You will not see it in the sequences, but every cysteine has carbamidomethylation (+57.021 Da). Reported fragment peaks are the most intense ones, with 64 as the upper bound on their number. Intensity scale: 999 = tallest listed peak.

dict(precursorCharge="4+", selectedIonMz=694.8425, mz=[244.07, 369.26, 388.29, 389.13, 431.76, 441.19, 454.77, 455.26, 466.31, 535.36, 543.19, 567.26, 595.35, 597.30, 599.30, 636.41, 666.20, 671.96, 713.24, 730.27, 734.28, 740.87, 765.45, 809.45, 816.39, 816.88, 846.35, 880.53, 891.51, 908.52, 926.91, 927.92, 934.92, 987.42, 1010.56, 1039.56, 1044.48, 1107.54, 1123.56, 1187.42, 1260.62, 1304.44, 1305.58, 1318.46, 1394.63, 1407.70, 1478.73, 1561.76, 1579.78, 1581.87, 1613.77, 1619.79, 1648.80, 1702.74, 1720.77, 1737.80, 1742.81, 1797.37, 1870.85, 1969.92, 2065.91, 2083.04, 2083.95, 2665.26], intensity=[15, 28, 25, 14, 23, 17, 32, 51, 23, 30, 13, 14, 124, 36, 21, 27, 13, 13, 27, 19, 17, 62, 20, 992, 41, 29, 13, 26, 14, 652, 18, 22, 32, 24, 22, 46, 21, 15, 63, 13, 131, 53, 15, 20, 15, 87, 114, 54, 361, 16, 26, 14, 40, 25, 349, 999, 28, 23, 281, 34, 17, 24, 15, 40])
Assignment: LVRPEVDVM(+15.99)CT(-18.01)AFHDNEETFLKK
Chance of being right: 90%
Molecular formula: C122H190N32O38S2 | Backbone bonds with an ion: 14 of 22 | Neutral mass: 2775.341 Da
Identified fragments: {"369.26": "b3", "388.29": "y3", "454.77": "b8++", "466.31": "b4", "535.36": "y4", "595.35": "b5", "599.30": "b10-H2O++", "636.41": "y5", "765.45": "y6", "809.45": "b7", "880.53": "a8", "908.52": "b8", "934.92": "y15++", "1123.56": "y9", "1260.62": "y10", "1407.70": "y11", "1478.73": "y12", "1561.76": "y13", "2065.91": "y17-NH3"}

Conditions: Sample: Homo sapiens. Proteolysis: trypsin. What were the spectra measured on? timsTOF Pro. Fragment m/z values are singly charged equivalents where a charge could be assigned, and as recorded otherwise.